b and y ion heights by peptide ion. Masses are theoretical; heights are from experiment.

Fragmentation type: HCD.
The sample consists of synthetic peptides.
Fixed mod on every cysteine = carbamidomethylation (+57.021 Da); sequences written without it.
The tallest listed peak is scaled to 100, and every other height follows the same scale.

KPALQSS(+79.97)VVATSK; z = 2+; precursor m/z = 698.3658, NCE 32
147.113 98 [y1]
226.155 61 [b2]
234.145 100 [y2]
297.192 15 [b3]
335.193 72 [y3]
406.230 84 [y4]
410.276 17 [b4]
505.298 33 [y5]
538.335 19 [b5]
604.366 15 [y6]
634.318 67 [y12++]
771.365 8 [y7]
858.397 17 [y8]
891.434 12 [b8]
986.455 10 [y9]
990.502 29 [b9]
1061.539 20 [b10]
1099.539 18 [y10]
1162.587 9 [b11]
1170.577 38 [y11]
1249.619 9 [b12]
1267.629 26 [y12]

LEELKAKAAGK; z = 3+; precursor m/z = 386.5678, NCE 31
147.113 25 [y1]
204.134 40 [y2]
237.655 16 [y5++]
243.134 42 [b2]
273.174 8 [y6++]
275.171 37 [y3]
346.208 100 [y4]
372.177 32 [b3]
442.266 8 [b8++]
474.303 52 [y5]
485.261 7 [b4]
506.295 5 [b10++]
545.341 55 [y6]
613.356 16 [b5]
684.393 20 [b6]
812.488 4 [b7]

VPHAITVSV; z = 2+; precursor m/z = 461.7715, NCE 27
118.086 37 [y1]
197.128 1 [b2]
205.118 100 [y2]
304.187 3 [y3]
310.182 1 [b6++]
334.187 3 [b3]
359.716 1 [b7++]
403.232 7 [b8++]
405.224 11 [b4]
518.318 15 [y5]
619.356 27 [b6]
718.425 33 [b7]
805.457 26 [b8]
823.467 2 [y8]

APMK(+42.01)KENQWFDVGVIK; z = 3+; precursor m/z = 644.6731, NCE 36
147.113 68 [y1]
169.097 34 [b2]
260.197 77 [y2]
359.265 9 [y3]
416.287 55 [y4]
421.215 3 [b7++]
470.243 29 [b4]
515.355 77 [y5]
578.284 4 [b9++]
598.338 3 [b5]
630.382 59 [y6]
651.819 4 [b10++]
709.332 20 [b11++]
727.381 13 [b6]
731.888 13 [y12++]
777.451 100 [y7]
816.941 14 [y13++]
841.424 12 [b7]
882.461 15 [y14++]
963.530 42 [y8]
969.482 16 [b8]
1091.588 3 [y9]
1205.631 7 [y10]
1334.674 4 [y11]
1462.769 4 [y12]

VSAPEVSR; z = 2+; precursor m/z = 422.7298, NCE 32
175.119 6 [y1]
187.108 13 [b2]
262.151 5 [y2]
294.161 74 [y5++]
329.680 4 [y6++]
361.219 25 [y3]
490.262 29 [y4]
587.315 100 [y5]
658.352 41 [y6]
745.384 73 [y7]

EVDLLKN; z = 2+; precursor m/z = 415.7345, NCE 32
133.061 29 [y1]
229.118 48 [b2]
261.156 100 [y2]
344.145 8 [b3]
374.240 50 [y3]
487.324 10 [y4]
602.351 39 [y5]

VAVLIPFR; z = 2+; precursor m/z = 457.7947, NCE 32
171.113 73 [b2]
175.119 16 [y1]
266.666 2 [y4++]
270.181 33 [b3]
322.187 2 [y2]
383.265 7 [b4]
419.240 85 [y3]
532.324 67 [y4]
645.408 100 [y5]
744.477 69 [y6]
815.514 32 [y7]

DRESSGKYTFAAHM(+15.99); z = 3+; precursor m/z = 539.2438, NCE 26
166.053 76 [y1]
272.135 5 [b2]
303.112 32 [y2]
347.155 6 [y6++]
374.149 21 [y3]
380.683 30 [b7++]
401.178 6 [b3]
428.687 29 [y7++]
445.186 41 [y4]
462.215 100 [b8++]
488.210 6 [b4]
492.734 6 [y8++]
512.738 51 [b9++]
575.242 22 [b5]
586.273 20 [b10++]
592.255 81 [y5]
608.277 6 [y11++]
621.791 12 [b11++]
632.263 77 [b6]
657.310 37 [b12++]
672.798 5 [y12++]
693.302 91 [y6]
725.839 79 [b13++]
760.358 74 [b7]
856.366 54 [y7]

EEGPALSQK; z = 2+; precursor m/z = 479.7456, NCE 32
147.113 24 [y1]
259.092 14 [b2]
275.171 13 [y2]
316.114 1 [b3]
322.192 66 [y6++]
350.703 23 [y7++]
362.203 100 [y3]
475.287 61 [y4]
546.325 59 [y5]
643.377 30 [y6]
700.399 80 [y7]
829.441 4 [y8]

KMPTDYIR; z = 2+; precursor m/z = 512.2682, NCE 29
175.119 3 [y1]
260.143 8 [b2]
382.701 26 [y6++]
448.221 3 [y7++]
451.266 7 [y3]
566.293 4 [y4]
667.341 6 [y5]
764.394 100 [y6]
895.434 17 [y7]

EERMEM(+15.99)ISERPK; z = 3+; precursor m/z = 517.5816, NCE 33
147.113 5 [y1]
200.637 1 [y3++]
244.166 5 [y2]
308.674 10 [y5++]
338.142 3 [b5++]
365.216 3 [y6++]
400.267 7 [y3]
411.660 7 [b6++]
415.194 4 [b3]
438.734 4 [y7++]
511.718 2 [b8++]
529.309 27 [y4]
546.234 3 [b4]
616.341 100 [y5]
646.826 6 [y10++]
654.290 3 [b10++]
675.277 20 [b5]
702.816 2 [b11++]
729.425 25 [y6]
822.312 23 [b6]
876.461 2 [y7]
935.396 2 [b7]

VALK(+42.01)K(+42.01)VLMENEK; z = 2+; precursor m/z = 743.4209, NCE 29
147.113 10 [y1]
171.113 23 [b2]
276.155 5 [y2]
284.197 28 [b3]
390.198 18 [y3]
454.302 30 [b4]
484.304 2 [b8++]
516.773 2 [y8++]
519.241 26 [y4]
601.826 49 [y9++]
624.408 24 [b5]
650.281 47 [y5]
658.368 43 [y10++]
693.887 6 [y11++]
723.476 15 [b6]
763.365 62 [y6]
836.560 9 [b7]
862.434 74 [y7]
967.601 3 [b8]
1032.539 100 [y8]
1202.645 40 [y9]
1315.729 17 [y10]
1386.766 4 [y11]